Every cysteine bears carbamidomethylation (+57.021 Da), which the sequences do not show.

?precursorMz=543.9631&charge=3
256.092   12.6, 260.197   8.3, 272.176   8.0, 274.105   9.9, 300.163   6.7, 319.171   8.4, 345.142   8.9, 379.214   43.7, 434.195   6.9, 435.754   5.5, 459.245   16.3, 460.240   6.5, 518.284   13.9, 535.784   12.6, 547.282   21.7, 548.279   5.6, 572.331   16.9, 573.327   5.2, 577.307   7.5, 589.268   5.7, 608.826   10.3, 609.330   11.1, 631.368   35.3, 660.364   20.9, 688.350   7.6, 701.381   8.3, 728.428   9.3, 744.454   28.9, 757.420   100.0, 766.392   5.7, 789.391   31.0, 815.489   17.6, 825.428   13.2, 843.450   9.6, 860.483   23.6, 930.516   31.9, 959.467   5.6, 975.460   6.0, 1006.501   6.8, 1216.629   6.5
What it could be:
#1 VEGKPLYDGVIFHR - confident
Modifications: none
Theoretical neutral mass: 1628.8675 Da
Mass error: -0.0 ppm
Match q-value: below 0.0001
Annotated peaks:
  459.245 y3
  572.331 y4
  577.307 b11-H2O^2+
  608.826 y10^2+
  609.330 y10^2+ isotope
  701.381 y12^2+
  728.428 y6
  825.428 y7-H2O
  843.450 y7
  959.467 b9
  1006.501 y8
  1216.629 y10
Likely also present: TDIPLLDSGR, 2+, precursor 543.79. Ions: y3 319.171, y4 434.195, y5 547.282, y6 660.364, y7 757.420

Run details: Sample species: Myxococcus xanthus. Proteins were cut into peptides with trypsin. Peptides were fragmented with HCD and the spectra were recorded on Orbitrap Exploris 480.